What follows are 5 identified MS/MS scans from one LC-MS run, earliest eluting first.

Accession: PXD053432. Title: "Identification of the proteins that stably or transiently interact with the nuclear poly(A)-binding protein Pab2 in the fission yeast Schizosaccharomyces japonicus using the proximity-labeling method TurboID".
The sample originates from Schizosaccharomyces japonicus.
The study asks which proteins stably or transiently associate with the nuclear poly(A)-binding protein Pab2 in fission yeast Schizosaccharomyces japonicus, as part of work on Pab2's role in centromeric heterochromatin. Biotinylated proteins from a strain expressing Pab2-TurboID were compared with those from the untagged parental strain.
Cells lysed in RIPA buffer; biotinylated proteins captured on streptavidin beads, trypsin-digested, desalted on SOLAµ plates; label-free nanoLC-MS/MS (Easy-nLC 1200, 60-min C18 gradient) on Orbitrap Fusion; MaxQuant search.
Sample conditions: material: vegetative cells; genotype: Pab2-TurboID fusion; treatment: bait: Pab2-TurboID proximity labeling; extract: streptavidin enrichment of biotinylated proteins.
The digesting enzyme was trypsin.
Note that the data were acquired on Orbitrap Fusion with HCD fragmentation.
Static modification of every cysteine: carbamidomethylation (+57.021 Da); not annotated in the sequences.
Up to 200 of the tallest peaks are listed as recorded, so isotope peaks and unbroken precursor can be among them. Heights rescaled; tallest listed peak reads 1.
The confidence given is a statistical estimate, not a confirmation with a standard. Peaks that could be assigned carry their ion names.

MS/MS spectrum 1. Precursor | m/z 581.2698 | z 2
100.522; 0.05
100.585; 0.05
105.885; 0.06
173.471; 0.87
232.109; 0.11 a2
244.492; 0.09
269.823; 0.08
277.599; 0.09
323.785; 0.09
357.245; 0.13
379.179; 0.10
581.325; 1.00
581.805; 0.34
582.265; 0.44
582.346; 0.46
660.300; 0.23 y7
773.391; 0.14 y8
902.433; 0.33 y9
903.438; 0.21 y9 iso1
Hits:
  CVELGGNDAAR (0.90)
Backbone bonds with an ion: 3 of 10; Source protein: GTPase activating protein (SJAG_03268, B6K3S7); Location: 71-81; Organism: Schizosaccharomyces japonicus

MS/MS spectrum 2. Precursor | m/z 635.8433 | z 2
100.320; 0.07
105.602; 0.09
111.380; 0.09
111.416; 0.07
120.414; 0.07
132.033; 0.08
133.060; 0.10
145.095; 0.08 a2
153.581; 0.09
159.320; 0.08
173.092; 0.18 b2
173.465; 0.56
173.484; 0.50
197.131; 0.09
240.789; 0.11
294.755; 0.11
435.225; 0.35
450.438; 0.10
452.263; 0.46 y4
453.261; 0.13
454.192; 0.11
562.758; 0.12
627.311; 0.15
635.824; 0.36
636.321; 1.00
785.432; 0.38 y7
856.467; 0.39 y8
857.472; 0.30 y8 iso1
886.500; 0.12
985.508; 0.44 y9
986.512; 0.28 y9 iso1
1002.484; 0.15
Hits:
  TAIEASFVPHAK (0.90)
Backbone bonds with an ion: 5 of 11; Source protein: Zuotin (zuo1, B6K3B0); Location: 14-25; Organism: Schizosaccharomyces japonicus

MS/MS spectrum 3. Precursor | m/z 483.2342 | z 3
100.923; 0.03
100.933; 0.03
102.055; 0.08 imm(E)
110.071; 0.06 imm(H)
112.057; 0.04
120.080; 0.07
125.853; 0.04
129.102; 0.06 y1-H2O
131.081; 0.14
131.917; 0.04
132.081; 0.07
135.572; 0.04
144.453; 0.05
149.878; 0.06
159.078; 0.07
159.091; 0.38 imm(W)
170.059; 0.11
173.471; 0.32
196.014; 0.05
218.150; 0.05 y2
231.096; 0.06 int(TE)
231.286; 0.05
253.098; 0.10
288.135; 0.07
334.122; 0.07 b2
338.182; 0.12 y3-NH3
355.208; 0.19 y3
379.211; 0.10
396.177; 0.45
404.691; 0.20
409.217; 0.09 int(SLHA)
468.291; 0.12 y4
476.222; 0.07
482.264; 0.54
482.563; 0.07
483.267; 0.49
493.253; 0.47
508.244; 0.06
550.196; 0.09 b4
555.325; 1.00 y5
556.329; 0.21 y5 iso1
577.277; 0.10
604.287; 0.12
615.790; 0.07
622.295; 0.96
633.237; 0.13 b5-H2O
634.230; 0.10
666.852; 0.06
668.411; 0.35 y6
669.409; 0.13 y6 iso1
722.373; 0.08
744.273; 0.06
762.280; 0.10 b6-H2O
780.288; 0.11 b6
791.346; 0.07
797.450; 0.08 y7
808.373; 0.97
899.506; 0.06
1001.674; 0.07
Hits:
  WM[Oxidation]TDTEISLHAK (0.99)
Backbone bonds with an ion: 8 of 11; Source protein: Ataxin-2 (ath1, B6K0C3); Location: 148-159; Organism: Schizosaccharomyces japonicus

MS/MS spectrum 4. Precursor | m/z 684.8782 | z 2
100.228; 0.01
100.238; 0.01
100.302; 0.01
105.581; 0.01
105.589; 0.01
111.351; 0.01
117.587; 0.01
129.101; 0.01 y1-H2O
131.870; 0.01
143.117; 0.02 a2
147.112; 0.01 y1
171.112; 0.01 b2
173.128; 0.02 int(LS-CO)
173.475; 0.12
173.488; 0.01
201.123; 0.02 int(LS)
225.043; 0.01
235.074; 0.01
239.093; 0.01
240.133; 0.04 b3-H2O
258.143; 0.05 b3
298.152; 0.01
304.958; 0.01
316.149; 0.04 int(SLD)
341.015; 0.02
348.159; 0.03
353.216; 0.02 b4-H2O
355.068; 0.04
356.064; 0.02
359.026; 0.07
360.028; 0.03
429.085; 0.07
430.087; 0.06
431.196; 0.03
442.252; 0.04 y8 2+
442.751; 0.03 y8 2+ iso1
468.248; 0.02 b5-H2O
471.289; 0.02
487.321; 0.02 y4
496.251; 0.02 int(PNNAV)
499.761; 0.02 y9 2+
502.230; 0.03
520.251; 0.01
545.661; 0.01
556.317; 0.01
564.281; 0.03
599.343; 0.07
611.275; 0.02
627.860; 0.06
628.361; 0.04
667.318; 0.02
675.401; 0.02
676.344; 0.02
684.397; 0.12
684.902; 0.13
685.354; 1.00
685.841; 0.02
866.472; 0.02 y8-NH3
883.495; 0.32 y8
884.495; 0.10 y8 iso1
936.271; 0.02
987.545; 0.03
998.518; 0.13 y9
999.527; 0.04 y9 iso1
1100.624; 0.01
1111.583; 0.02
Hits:
  GLSLDPNNAVLQK (0.99)
Backbone bonds with an ion: 6 of 12; Source protein: SGT2 family TPR repeat protein (sgt2, B6JY37); Location: 174-186; Organism: Schizosaccharomyces japonicus

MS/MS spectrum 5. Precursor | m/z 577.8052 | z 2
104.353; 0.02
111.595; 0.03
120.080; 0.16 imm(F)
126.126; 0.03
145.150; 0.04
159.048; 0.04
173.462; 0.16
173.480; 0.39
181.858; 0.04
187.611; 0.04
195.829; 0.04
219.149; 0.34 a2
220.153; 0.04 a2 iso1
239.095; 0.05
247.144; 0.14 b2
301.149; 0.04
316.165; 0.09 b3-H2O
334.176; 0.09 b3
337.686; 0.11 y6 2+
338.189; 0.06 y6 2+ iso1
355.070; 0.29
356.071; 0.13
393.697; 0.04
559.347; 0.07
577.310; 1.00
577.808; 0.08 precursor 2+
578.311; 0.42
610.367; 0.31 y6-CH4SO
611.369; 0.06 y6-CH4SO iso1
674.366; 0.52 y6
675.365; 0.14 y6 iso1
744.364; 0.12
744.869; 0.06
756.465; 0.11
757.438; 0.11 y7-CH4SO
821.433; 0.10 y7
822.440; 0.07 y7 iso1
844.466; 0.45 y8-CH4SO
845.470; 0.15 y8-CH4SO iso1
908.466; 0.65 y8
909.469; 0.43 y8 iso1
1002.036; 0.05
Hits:
  FVSFPAM[Oxidation]ALR (0.90)
Backbone bonds with an ion: 3 of 9; Source protein: Tyrosine--tRNA ligase (yrs1, B6JV41); Location: 265-274; Organism: Schizosaccharomyces japonicus